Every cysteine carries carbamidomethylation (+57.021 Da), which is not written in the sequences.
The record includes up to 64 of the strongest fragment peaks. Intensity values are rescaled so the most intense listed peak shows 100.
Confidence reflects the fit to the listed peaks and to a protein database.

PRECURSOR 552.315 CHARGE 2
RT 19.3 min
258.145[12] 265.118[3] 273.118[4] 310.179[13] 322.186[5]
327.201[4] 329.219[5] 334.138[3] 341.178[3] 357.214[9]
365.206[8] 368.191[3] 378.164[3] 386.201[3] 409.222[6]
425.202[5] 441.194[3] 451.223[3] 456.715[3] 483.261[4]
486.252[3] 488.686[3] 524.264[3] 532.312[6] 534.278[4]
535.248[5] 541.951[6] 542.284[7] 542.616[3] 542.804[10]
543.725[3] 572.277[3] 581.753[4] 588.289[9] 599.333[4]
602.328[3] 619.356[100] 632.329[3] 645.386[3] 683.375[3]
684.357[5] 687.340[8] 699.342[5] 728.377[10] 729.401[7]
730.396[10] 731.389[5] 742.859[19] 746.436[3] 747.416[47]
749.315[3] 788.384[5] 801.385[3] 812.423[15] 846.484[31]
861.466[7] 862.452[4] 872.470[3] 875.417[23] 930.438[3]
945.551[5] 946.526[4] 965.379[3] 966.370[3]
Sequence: GTVVQPLYAR
Probability correct: 99%
Modified residues: none
Molecular formula: C50H82N14O14
Theoretical neutral mass: 1102.6135 Da
Matched intensity: 47%
Cleavages seen: 5 of 9
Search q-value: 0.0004
Protein match: ATP-dependent helicase HrpA (hrpA, Q1D7J3)
Species: Myxococcus xanthus
Measured neutral mass: 1102.615 Da
Residues whose order the peaks leave open: G1-T2, P6-L7, Y8-R10
Identified fragments:
258.145	b3+
310.179	y5++
327.201	VVQ internal
329.219	a4+
357.214	b4+
409.222	y3+
602.328	y5-NH3+
619.356	y5+
730.396	y6-NH3+
747.416	y6+
846.484	y7+
945.551	y8+

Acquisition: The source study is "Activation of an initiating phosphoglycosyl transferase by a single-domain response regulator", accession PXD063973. Species of origin: Myxococcus xanthus DK 1622. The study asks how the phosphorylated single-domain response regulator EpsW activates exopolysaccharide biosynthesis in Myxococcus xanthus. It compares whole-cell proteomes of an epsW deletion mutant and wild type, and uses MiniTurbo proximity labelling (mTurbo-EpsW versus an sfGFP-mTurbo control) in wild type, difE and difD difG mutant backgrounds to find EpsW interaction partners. Sample conditions: strain: DK1622 background; material: cells. Proteins were digested with trypsin. Instrument: Orbitrap Exploris 480; fragmentation: HCD.